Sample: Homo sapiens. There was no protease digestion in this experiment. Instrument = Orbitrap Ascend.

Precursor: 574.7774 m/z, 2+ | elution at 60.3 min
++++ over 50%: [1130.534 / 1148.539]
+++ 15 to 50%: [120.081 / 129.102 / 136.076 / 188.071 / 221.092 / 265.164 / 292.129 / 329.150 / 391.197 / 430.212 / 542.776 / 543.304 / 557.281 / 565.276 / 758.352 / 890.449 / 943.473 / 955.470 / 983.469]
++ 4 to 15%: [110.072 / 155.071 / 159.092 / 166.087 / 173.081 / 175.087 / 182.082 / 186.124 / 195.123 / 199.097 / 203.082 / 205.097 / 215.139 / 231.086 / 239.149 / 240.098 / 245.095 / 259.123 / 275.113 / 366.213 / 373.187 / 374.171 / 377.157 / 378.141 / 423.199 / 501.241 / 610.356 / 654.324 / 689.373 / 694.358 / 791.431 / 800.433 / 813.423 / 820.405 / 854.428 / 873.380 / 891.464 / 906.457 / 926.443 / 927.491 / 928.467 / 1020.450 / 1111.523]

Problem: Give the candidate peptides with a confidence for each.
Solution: KFDPM(+15.99)GKYF
P(correct): 99%

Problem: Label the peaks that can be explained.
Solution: 120.081: imm F; 136.076: imm Y; 166.087: y1; 329.150: y2; 373.187: b3-H2O; 374.171: b3-NH3; 391.197: b3; 430.212: internal PM(+15.99)GK; 542.776: prec-CH4SO^2+; 694.358: y6-CH4SO; 758.352: y6; 820.405: b7; 873.380: y7; 955.470: a8; 983.469: b8; 1020.450: y8; 1148.539: prec

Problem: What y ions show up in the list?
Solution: y1, y2, y6, y7 and y8.

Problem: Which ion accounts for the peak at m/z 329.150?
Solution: Assignment for m/z 329.150: y2, i.e. the last 2 residues (YF), charge 1+.

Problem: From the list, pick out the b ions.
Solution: b3, b7 and b8.

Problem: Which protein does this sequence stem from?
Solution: THO complex subunit 3 (THOC3, Q96J01), residues 231 to 239.